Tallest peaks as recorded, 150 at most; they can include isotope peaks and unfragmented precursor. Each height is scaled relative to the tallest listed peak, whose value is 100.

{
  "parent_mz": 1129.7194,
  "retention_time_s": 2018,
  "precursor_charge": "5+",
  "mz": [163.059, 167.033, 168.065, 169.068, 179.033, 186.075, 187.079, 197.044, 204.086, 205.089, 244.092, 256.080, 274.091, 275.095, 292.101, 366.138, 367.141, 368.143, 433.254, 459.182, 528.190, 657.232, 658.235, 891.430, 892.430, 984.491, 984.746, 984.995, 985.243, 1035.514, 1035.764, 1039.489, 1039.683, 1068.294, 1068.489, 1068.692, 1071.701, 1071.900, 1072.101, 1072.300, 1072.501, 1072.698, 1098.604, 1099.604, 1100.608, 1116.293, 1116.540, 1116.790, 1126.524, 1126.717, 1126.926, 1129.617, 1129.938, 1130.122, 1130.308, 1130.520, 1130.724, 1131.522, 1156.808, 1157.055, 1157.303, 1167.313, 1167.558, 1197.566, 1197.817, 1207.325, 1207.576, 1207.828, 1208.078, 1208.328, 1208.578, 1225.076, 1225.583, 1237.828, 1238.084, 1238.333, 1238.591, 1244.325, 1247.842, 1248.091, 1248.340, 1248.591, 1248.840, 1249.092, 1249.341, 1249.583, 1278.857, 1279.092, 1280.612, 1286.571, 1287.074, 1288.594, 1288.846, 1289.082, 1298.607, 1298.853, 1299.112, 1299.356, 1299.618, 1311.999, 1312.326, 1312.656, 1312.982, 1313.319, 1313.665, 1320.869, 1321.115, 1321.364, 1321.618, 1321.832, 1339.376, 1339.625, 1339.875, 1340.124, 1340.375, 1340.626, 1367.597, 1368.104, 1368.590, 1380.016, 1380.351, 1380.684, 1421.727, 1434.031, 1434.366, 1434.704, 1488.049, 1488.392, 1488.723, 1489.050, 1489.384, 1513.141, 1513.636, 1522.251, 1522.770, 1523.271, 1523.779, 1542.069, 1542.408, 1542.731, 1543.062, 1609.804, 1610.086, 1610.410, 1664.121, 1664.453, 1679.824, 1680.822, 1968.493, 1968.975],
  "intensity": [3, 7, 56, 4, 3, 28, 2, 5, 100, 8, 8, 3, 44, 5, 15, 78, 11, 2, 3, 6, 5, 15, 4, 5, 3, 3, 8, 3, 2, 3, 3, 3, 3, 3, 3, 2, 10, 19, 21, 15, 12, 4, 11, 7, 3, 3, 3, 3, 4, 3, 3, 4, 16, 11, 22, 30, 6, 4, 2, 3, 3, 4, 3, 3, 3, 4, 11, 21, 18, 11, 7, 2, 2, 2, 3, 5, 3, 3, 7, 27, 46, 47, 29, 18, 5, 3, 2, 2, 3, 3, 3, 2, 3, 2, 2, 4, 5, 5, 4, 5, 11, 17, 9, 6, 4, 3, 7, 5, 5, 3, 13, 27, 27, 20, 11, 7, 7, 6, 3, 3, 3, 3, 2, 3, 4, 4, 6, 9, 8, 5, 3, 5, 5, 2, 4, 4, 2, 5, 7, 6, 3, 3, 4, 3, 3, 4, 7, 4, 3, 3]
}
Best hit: unassigned
Observed mass: 5643.561 Da

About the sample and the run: Protease for the digest: trypsin. Fragmentation was done with HCD.